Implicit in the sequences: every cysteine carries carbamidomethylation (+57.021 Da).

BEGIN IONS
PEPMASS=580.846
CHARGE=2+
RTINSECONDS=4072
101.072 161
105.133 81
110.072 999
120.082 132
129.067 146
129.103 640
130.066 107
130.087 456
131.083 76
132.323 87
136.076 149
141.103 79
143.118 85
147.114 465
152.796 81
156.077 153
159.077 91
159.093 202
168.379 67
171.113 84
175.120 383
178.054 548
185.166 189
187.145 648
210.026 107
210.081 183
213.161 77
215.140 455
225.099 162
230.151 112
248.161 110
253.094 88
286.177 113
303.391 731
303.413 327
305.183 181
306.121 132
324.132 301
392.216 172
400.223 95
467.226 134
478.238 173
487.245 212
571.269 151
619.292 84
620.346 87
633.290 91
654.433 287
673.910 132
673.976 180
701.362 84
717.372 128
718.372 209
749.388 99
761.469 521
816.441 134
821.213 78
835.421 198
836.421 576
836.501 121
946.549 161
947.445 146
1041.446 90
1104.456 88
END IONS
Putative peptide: TLANPPVAIHK
Probability correct: 90%
Other possibilities: -
Chemical formula: C53H89N15O14 | Monoisotopic mass: 1159.6713 Da | Share of listed intensity explained: 33% | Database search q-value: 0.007 | Source protein: Large ribosomal subunit protein mL41 (mRpL41, Q7JZM8) | Position in protein: 51-61 | Organism: Drosophila melanogaster | Observed mass: 1159.677 Da
Identified fragments: 110.072 (immonium H), 129.103 (y1-H2O), 130.087 (y1-NH3), 147.114 (y1), 187.145 (a2), 215.140 (b2), 286.177 (b3), 400.223 (b4), 761.469 (y7), 946.549 (y9)

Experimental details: The sample was sourced from Drosophila melanogaster. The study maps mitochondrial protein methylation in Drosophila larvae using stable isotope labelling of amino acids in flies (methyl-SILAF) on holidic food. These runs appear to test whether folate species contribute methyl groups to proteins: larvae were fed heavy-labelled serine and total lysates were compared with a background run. Proteins were cut into peptides with trypsin. Fragmentation: HCD.